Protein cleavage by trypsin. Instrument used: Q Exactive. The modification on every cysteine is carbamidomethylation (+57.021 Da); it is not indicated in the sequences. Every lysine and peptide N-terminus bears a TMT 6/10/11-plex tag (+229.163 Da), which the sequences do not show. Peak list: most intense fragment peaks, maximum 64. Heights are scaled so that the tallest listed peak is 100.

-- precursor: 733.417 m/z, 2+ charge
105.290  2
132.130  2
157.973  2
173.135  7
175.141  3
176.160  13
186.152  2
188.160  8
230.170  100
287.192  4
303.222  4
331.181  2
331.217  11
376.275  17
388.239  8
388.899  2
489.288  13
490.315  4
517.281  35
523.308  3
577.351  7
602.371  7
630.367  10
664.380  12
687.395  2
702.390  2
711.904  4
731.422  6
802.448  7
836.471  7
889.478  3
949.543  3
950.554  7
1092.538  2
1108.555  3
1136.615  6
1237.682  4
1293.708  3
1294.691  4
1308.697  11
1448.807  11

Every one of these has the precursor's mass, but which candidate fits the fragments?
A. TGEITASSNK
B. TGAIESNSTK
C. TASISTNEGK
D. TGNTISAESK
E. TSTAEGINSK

Option A, TGEITASSNK. A count of matched b and y ions gives 13 for A, 3 for B, 4 for C, 3 for D and 4 for E.

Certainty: almost certain, 99%
Ions assigned:
- 376.275: y_1
- 490.315: y_2
- 577.351: y_3
- 664.380: y_4
- 836.471: y_6
- 949.543: y_7
- 331.217: b_1
- 388.239: b_2
- 517.281: b_3
- 630.367: b_4
- 731.422: b_5
- 802.448: b_6
- 889.478: b_7
- 303.222: a_1
- 489.288: a_3
- 602.371: a_4
- 230.170: whole tag